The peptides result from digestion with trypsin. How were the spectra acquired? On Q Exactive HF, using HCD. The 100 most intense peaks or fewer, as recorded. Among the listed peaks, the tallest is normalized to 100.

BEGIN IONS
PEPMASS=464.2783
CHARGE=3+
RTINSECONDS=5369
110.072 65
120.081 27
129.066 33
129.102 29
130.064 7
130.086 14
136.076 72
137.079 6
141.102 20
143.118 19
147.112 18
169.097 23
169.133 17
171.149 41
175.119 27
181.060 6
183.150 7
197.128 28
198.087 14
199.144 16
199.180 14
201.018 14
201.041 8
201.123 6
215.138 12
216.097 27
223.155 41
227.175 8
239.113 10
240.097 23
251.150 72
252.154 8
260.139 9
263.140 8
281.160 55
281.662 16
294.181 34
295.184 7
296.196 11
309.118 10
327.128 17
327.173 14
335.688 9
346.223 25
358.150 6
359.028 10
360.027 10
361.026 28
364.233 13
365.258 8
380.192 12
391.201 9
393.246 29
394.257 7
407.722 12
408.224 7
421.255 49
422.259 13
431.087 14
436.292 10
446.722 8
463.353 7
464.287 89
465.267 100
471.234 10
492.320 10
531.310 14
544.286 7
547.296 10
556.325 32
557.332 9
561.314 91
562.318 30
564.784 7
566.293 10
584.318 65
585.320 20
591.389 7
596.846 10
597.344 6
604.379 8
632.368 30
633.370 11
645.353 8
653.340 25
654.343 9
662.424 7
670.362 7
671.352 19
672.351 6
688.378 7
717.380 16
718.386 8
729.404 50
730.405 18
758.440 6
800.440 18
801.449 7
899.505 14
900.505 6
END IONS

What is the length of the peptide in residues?
Its length is 14 residues.

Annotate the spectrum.
120.081	imm. F
171.149	a2
175.119	y1
199.144	b2
281.160	y5++
281.662	y5++ isotope
294.181	int VPP
295.184	int VPP isotope
296.196	b3
393.246	b4
464.287	int PPVVA
492.320	b5
544.286	y5-NH3
561.314	y5
562.318	y5 isotope
591.389	b6
596.846	y12++
597.344	y12++ isotope
662.424	b7
729.404	y7
730.405	y7 isotope
800.440	y8
801.449	y8 isotope
899.505	y9
900.505	y9 isotope

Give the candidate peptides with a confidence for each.
VVPPVVAPAPAFAR [high, 99%]

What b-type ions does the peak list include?
b2, b3, b4, b5, b6 and b7.

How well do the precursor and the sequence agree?
Calc. m/z 464.2784, error -0.1 ppm.